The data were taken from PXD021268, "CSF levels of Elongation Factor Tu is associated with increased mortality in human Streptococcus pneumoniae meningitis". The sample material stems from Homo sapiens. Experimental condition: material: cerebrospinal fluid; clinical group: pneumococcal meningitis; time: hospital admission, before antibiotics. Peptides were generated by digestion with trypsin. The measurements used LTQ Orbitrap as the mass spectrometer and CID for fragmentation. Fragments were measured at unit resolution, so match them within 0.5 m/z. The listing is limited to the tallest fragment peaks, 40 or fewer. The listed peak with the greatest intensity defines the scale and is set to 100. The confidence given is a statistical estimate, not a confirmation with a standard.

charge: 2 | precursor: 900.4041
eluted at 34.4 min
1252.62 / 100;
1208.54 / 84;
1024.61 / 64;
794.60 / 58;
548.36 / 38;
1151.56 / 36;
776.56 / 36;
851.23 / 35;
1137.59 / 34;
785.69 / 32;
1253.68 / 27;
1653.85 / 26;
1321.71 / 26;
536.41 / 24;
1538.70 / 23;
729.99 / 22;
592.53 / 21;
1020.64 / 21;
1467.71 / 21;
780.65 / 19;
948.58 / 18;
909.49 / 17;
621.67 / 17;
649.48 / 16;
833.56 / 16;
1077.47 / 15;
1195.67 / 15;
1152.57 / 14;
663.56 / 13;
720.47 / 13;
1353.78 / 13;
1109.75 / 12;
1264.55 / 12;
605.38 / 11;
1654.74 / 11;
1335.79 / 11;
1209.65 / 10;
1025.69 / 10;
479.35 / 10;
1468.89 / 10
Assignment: VIEH(cam)IMEDLDTNADK, 45% / VIEHIME(cam)DLDTNADK, 10% / VIEHIMED(cam)LDTNADK, 10%
The peaks do not settle the modification site.
Measured neutral mass: 1798.794 Da
Explained peaks for the leading candidate:
1252.62 / 100 b10;
1208.54 / 84 ?;
1024.61 / 64 b8;
794.60 / 58 y13(2+);
548.36 / 38 y5;
1151.56 / 36 y10;
776.56 / 36 y7;
851.23 / 35 y14(2+);
1137.59 / 34 b9;
785.69 / 32 y13-H2O(2+);
1253.68 / 27 b10 M+1;
1653.85 / 26 b14;
1321.71 / 26 ?;
536.41 / 24 b4;
1538.70 / 23 b13;
729.99 / 22 y12(2+);
592.53 / 21 ?;
1020.64 / 21 y9;
1467.71 / 21 b12;
780.65 / 19 b6;
948.58 / 18 ?;
909.49 / 17 b7;
621.67 / 17 ?;
649.48 / 16 b5;
833.56 / 16 ?;
1077.47 / 15 ?;
1195.67 / 15 ?;
1152.57 / 14 y10 M+1;
663.56 / 13 y6;
720.47 / 13 ?;
1353.78 / 13 b11;
1109.75 / 12 a9;
1264.55 / 12 y11;
605.38 / 11 ?;
1654.74 / 11 b14 M+1;
1335.79 / 11 b11-H2O;
1209.65 / 10 ?;
1025.69 / 10 b8 M+1;
479.35 / 10 ?;
1468.89 / 10 b12 M+1